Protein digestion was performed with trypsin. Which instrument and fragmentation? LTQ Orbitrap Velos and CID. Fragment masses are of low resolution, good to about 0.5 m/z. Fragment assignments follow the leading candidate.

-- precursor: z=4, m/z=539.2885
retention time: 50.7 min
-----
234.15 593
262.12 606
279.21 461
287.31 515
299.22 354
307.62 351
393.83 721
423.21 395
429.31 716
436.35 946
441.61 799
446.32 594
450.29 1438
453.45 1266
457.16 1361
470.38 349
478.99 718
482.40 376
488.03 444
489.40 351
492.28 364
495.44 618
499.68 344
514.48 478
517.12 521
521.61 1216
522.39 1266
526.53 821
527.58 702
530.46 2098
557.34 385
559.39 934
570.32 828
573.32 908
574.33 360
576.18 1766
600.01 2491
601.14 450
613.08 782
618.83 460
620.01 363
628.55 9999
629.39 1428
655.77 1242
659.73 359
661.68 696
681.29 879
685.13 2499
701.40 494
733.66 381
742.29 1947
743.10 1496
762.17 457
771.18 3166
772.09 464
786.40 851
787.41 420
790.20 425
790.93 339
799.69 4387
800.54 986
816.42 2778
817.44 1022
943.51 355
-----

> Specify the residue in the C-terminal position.
K (lysine).

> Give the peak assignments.
559.39 -> y5, 526.53 -> y9++, 600.01 -> y10++, 628.55 -> y11++, 771.18 -> y14++, 799.69 -> y15++, 576.18 -> y16+++, 429.31 -> b4, 557.34 -> b5, 450.29 -> b9++, 478.99 -> b10++, 457.16 -> y12+++ or b13+++, 685.13 -> y12++ or b13++, 742.29 -> y13++ or b14++, 786.40 -> y7 or b8

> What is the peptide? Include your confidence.
KTAQQGGDLGFHQNLADLIK (99%)

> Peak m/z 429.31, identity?
The peak at m/z 429.31 is b4: the first 4 residues (KTAQ), charge 1+.